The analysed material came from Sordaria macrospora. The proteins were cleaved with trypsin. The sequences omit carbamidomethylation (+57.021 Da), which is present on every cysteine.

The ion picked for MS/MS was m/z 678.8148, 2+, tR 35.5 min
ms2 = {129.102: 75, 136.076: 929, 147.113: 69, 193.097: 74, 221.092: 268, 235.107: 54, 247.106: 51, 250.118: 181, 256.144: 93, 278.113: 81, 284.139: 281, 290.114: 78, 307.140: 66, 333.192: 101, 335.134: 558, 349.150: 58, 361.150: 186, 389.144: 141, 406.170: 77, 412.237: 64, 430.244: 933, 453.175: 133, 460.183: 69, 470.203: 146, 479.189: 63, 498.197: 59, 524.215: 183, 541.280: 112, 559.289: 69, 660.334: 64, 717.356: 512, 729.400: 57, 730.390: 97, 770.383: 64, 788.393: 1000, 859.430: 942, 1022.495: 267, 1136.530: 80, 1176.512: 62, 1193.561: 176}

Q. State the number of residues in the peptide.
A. Residues: 12.

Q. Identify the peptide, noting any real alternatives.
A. YGNYAAGTEPWK 0.99

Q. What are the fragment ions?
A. 129.10 y1-18, 136.08 immonium Y, 147.11 y1, 193.10 a2, 221.09 b2, 235.11 YA internal, 250.12 NY-28 internal, 256.14 PW-28 internal, 278.11 NY internal, 284.14 PW internal, 307.14 a3, 333.19 y2, 335.13 b3, 349.15 NYA internal, 406.17 GNYA internal, 412.24 y3-18, 430.24 y3, 470.20 a4, 498.20 b4, 541.28 y4-18, 559.29 y4, 660.33 y5, 717.36 y6, 770.38 y7-18, 788.39 y7, 859.43 y8, 1022.50 y9, 1136.53 y10, 1193.56 y11

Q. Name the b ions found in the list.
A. b2, b3 and b4.